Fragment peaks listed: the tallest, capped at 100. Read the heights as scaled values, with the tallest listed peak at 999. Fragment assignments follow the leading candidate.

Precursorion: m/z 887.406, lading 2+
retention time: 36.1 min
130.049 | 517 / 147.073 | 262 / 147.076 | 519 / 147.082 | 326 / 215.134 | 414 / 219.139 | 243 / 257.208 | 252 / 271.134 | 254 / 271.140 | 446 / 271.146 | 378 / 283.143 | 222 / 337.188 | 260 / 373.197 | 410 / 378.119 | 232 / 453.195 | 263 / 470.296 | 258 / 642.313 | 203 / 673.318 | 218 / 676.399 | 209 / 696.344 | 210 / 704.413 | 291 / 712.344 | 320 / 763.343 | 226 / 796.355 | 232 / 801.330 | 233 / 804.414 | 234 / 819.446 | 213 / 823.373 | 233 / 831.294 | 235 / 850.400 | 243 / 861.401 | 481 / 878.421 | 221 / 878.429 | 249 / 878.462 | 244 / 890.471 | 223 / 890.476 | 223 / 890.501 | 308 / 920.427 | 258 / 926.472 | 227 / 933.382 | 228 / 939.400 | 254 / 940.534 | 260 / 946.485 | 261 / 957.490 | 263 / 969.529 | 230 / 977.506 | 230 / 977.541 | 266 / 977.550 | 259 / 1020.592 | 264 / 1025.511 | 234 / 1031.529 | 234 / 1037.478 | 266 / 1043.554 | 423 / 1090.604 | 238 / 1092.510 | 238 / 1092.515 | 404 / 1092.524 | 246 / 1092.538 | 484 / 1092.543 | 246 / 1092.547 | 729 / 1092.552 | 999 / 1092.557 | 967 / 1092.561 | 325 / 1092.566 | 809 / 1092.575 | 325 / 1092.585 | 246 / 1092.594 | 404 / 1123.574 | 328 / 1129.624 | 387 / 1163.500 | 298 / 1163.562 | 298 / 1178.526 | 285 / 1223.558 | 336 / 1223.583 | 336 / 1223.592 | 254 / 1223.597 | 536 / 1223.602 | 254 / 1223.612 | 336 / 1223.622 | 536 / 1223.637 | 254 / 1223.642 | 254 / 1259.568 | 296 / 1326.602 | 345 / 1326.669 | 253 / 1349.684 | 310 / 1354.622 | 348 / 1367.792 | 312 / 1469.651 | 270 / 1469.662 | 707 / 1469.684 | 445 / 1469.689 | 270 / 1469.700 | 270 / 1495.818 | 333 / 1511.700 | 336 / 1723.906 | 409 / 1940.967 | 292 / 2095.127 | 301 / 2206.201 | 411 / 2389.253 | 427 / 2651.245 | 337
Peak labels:
- y1, 147.076
- b2, 215.134
- b4, 470.296
- b6, 704.413
- b7, 890.476
- b8, 977.506
- b9, 1092.547
- b10, 1223.592
- b11, 1354.622
- b12, 1469.651
- y1-NH3, 130.049
- prec-H2O++, 878.421
Proposed sequence: TLVRSFWSDMMDSAQ
Est. probability: 90%
Mods: none | Theoretical neutral mass: 1772.7862 Da | Bond coverage: 10 of 14 | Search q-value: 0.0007 | Protein: Transmembrane protein 59 (TMEM59, Q9BXS4) | Location: 145-159 | Taxon: Homo sapiens | Residues the ladder does not order: T1-L2, V3-R4, S5-F6, S13-A14

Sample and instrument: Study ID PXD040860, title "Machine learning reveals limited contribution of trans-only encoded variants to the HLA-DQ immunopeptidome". Material from Homo sapiens was analysed. Conditions of this sample: run type: fraction series; strain: IHW09013; material: HLA-homozygous B lymphoblastoid cells; medium: RPMI with 15% fetal bovine serum and sodium pyruvate; extract: HLA-DQ-bound peptides (SPVL3 antibody affinity eluate); fraction: RP-HPLC fraction 26. Digestion: none; peptides measured without protease treatment. MS/MS acquired on TripleTOF 5600.